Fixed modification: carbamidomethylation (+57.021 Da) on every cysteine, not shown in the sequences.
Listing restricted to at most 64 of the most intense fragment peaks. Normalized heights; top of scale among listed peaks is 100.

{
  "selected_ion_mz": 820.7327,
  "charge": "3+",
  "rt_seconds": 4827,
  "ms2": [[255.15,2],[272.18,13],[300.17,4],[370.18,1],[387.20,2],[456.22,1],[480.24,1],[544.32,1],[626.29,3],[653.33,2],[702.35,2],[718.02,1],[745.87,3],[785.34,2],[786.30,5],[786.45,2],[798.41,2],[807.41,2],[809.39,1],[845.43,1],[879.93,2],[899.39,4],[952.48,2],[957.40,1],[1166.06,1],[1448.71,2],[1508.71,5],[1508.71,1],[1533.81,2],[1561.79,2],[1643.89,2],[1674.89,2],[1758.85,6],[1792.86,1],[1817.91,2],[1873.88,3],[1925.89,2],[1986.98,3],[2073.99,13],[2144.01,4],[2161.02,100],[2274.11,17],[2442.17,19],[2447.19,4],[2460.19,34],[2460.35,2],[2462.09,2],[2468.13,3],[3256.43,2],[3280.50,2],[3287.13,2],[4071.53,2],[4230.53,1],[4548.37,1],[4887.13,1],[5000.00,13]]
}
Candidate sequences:
1) WISSIDIHPLGDNILCGGYDSK: 0.50
2) WISSIDIHPLGDNIICGGYDSK: 0.50
The sequence fits with Ile and with Leu.
Explained peaks, taking the likeliest candidate: 626.29 y6, 786.30 y7, 899.39 y8, 1508.71 y14, 1758.85 y16, 879.93 y16^2, 1873.88 y17, 1986.98 y18, 2073.99 y19, 2161.02 y20, 2274.11 y21, 300.17 b2, 387.20 b3, 702.35 b6, 952.48 b8, 1448.71 b13, 1561.79 b14, 1674.89 b15, 2144.01 y20-17, 456.22 b4-18, 1817.91 b16-17, 272.18 a2, 1533.81 a14, 2460.19 precursor

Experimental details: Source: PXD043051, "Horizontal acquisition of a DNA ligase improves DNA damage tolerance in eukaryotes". Taxon: Adineta vaga. Recorded for this sample: material: whole animal soluble protein extract. Digestion of the proteins employed trypsin. The mass spectrometer used for acquisition was timsTOF Pro.